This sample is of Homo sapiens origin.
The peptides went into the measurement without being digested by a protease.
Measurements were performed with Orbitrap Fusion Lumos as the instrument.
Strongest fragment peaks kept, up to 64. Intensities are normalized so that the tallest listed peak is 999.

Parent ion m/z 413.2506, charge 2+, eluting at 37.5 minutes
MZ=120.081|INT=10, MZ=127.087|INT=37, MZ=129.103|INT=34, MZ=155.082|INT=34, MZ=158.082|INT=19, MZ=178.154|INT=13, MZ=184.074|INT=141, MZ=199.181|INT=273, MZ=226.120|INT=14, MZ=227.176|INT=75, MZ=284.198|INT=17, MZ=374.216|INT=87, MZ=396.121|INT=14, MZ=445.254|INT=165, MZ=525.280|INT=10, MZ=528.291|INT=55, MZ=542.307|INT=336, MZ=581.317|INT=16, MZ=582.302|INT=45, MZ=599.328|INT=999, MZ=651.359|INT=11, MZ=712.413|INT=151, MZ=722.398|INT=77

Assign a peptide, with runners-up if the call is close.
#1 LLGPAGARA (99%)

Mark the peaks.
* 374.22 = y4
* 445.25 = y5
* 542.31 = y6
* 599.33 = y7
* 712.41 = y8
* 227.18 = b2
* 284.20 = b3
* 525.28 = y6-NH3
* 582.30 = y7-NH3
* 199.18 = a2
* 127.09 = internal GP-CO
* 155.08 = internal GP
* 226.12 = internal GPA

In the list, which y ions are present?
y4, y5, y6, y7 and y8.

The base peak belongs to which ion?
The peak at m/z 599.328 is assigned to y7, which represents the last 7 residues (GPAGARA), charge 1+.